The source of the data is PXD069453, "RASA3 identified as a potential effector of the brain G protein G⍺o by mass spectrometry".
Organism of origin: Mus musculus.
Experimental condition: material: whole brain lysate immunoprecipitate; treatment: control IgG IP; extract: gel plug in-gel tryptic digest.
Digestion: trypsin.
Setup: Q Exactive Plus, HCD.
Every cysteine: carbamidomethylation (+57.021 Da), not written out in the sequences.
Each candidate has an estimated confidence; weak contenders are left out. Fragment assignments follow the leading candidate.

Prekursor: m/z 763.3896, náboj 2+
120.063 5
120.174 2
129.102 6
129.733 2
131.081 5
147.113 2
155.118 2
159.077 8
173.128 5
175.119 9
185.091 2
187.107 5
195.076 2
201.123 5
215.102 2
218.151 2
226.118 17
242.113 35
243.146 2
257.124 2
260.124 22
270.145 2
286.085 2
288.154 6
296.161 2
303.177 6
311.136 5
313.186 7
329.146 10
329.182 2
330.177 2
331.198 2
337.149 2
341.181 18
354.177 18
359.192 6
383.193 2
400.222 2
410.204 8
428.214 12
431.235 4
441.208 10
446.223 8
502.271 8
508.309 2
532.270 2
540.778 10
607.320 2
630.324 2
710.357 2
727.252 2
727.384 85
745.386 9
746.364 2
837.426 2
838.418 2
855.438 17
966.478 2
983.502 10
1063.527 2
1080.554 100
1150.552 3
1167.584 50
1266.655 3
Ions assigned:
175.119,y1 +R
303.177,y2 +Q
431.235,y3 +Q
502.271,y4 +A
630.324,y5 +Q
727.384,y6 +P
855.438,y7 +Q
983.502,y8 +Q
1080.554,y9 +P
540.778,y9^2
1167.584,y10 +S
1266.655,y11 +V
159.077,b2 +SA
260.124,b3 +T
359.192,b4 +V
446.223,b5 +S
710.357,y6-NH3
838.418,y7-NH3
966.478,y8-NH3
1063.527,y9-NH3
532.270,y9-NH3^2
1150.552,y10-NH3
242.113,b3-H2O
341.181,b4-H2O
428.214,b5-H2O
131.081,a2
331.198,a4
173.128,int. TV-CO
185.091,int. SP
187.107,int. VS
201.123,int. TV
226.118,int. PQ
257.124,int. QQ
270.145,int. TVS-H2O
288.154,int. TVS
354.177,int. PQQ
441.208,int. SPQQ
Peptide: SATVSPQQPQAQQR [0.99]
Precursor mass error: +0.1 ppm
Backbone bonds with an ion: 12 of 13
Protein: Sorbin and SH3 domain-containing protein 1 (Sorbs1, Q62417)
Precursor neutral mass: 1524.765 Da
Order taken from the database: S1-A2